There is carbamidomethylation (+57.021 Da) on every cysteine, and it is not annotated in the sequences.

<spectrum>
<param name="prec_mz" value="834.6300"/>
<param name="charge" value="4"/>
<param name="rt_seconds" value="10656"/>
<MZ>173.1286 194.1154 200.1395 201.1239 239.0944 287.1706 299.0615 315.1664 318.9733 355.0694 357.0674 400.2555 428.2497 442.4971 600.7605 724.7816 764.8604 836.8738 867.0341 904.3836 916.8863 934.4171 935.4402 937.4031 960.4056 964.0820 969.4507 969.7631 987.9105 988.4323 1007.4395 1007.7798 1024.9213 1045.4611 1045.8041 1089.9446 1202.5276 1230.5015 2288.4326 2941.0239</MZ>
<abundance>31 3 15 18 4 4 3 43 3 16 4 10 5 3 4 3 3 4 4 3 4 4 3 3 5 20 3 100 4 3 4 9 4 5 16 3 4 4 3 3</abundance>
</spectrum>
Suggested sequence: SLNIPVNHGPQEESCGSSQLHENSGSPETSR picked at isotope +1
Assignment confidence: 65%
Also possible: SLNIPVN(+0.98)HGPQEESCGSSQLHENSGSPETSR, 25%; something else, 10%
The extra dalton could be deamidation or an isotope peak.
Annotation (first sequence): 173.13 = a2 | 201.12 = b2 | 287.17 = a3 | 315.17 = b3 | 400.26 = a4 | 428.25 = b4 | 600.76 = y11^2+ | 764.86 = y14^2+ | 836.87 = y16^2+ | 904.38 = y25^3+ | 916.89 = y17^2+ | 934.42 = y9 | 937.40 = y26^3+ | 960.41 = y18^2+ | 969.76 = y27^3+ | 1007.44 = y28^3+ | 1007.78 = y28^3+ iso1 | 1024.92 = y19^2+ | 1045.46 = y29^3+ | 1045.80 = y29^3+ iso1 | 1230.50 = y23^2+

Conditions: Sample source (organism): Homo sapiens. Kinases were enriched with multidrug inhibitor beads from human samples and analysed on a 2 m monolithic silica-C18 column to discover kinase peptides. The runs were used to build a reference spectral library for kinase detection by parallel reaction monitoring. Peptides were fragmented with HCD.